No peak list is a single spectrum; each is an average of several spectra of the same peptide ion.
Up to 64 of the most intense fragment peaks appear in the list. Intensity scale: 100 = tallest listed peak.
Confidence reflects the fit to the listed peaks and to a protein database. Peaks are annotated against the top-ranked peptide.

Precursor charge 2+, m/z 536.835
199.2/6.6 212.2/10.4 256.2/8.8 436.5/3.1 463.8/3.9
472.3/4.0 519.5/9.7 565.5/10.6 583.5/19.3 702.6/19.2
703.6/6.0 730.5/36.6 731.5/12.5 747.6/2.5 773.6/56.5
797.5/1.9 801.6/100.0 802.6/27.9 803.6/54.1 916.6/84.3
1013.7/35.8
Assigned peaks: b7 (801.6) | y8 (916.6) | a7 (773.6) | y7 (803.6) | b6 (730.5) | b7 13C (802.6) | b5 (583.5) | a6 (702.6) | b6 13C (731.5) | b5-H2O (565.5) | y4-H2O (472.3)
Proposed peptide: RLLISFAPR - confident
Elemental formula: C50H85N15O11; Monoisotopic mass: 1071.6553 Da; Backbone bonds with an ion: 5 of 8; Order not fixed by the main ion series: L3-S5, P8-R9

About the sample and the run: The sample was obtained from Zea mays. Ion dissociation was performed by HCD. Fragments were measured at unit resolution, so match them within 0.5 m/z.